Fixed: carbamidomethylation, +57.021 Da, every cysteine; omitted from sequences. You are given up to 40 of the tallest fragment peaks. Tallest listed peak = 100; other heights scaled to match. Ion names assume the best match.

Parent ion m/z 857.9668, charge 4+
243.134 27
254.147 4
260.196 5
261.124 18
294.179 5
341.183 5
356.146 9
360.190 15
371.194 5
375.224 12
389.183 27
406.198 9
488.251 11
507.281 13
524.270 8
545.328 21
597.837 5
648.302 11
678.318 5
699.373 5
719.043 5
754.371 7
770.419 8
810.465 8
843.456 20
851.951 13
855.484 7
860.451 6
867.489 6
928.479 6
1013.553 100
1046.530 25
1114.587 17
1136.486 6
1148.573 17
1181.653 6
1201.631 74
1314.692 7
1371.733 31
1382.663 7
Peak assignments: {"260.196": "y(2) +KI", "375.224": "y(3) +D", "545.328": "y(5) +GI", "1013.553": "y(9)", "507.281": "y(9)++", "1114.587": "y(10) +T", "1201.631": "y(11) +S", "1314.692": "y(12) +I", "1371.733": "y(13) +G", "243.134": "b(2) +EI", "406.198": "b(3) +Y", "770.419": "y(7)-NH3", "648.302": "b(5)-H2O", "860.451": "b(7)-H2O", "261.124": "internal YP", "356.146": "internal PEE", "360.190": "internal PYV", "371.194": "internal IQE"}
Likeliest peptide: EIYPYVIQELKPTLQELGISTPEELGIDKI - very likely
Chemical formula: C158H254N34O50; Theoretical neutral mass: 3427.8378 Da; Precursor mass error: +0.1 ppm; Matched intensity: 65%; Bond coverage: 10 of 29; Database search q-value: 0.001; Source protein: Cytochrome c oxidase subunit 5A, mitochondrial (cox5ab, A0A0R4IVC8); Organism: Danio rerio; Observed mass: 3427.838 Da

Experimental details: The analysed material came from Danio rerio. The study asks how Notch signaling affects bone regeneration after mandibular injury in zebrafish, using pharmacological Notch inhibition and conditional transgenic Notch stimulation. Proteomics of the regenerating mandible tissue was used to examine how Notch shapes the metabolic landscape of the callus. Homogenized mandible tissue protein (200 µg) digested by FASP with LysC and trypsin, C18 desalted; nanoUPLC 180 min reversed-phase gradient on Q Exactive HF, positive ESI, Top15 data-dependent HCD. Sample details: material: regenerating mandible tissue. The proteins underwent trypsin digestion. The mass spectrometer was Q Exactive HF. Processing: isotope clusters collapsed and converted to charge 1; other peaks left as measured.